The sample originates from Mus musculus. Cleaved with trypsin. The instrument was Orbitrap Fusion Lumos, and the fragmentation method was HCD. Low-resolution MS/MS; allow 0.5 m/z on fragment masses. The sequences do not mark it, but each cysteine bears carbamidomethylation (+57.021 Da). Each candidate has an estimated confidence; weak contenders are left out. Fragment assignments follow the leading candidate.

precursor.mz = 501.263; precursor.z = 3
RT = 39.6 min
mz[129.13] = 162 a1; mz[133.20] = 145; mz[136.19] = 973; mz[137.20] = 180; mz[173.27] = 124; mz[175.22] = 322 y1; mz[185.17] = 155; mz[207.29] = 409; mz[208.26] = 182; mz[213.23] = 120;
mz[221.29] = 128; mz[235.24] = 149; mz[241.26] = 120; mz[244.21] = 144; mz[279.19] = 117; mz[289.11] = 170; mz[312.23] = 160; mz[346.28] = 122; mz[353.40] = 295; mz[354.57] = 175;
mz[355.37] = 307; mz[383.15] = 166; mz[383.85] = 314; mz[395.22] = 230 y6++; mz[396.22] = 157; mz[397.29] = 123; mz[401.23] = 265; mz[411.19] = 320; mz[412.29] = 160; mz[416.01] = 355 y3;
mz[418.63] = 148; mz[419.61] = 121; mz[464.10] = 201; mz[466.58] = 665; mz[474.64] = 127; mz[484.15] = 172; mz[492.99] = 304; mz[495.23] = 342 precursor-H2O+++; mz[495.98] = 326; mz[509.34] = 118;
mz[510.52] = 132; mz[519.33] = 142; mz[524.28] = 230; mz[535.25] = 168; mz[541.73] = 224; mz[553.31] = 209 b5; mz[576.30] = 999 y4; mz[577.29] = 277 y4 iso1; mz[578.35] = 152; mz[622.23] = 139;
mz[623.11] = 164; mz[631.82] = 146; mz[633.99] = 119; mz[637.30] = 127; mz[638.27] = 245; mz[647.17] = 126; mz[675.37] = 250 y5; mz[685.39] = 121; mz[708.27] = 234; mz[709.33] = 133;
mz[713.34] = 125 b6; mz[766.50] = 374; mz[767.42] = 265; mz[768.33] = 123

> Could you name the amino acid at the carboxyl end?
R, that is, arginine.

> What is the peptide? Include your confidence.
RPVISCNVCQIR (confidence 99%)

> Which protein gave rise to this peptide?
Zinc finger protein 385A (Znf385a, Q8VD12), residues 71 to 82; it is shared, with other genes numbering 1.

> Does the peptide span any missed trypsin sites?
No missed cleavages.

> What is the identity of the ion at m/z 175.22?
m/z 175.22: y1, the last residue (R), charge 1+.

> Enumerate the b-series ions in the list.
b5 and b6.